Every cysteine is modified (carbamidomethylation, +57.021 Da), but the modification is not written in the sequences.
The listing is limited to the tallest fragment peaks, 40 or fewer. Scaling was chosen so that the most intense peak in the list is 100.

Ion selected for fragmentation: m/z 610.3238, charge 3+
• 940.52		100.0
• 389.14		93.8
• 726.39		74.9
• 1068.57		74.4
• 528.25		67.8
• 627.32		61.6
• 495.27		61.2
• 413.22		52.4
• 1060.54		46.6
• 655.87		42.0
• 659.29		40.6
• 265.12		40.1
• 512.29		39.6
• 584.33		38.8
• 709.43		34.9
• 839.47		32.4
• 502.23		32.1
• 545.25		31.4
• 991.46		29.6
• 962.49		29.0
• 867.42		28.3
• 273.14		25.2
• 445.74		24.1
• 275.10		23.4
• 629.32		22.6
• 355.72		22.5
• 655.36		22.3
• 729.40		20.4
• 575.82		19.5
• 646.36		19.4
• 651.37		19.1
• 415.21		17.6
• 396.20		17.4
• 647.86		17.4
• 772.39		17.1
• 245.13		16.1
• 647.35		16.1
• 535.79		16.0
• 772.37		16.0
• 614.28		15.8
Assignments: 413.22 is y3, 512.29 is y4, 627.32 is y5, 726.39 is y6, 839.47 is y7, 940.52 is y8, 1068.57 is y9, 584.33 is y10 2+, 655.36 is y12 2+, 396.20 is y3-NH3, 495.27 is y4-NH3, 646.36 is y12-H2O 2+, 275.10 is b2-H2O, 389.14 is b3-H2O, 265.12 is a2
Best hit: EYNLAAVQTIVDVHTR, high
Mods: none | Chemical formula: C80H129N23O26 | Mass error: +0.9 ppm | Observed mass: 1827.950 Da

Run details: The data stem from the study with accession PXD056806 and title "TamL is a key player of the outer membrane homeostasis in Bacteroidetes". The sample was sourced from Flavobacterium johnsoniae. The sample: medium: CYE medium. The enzyme used for digestion was trypsin. The mass spectrometer used for acquisition was timsTOF Pro.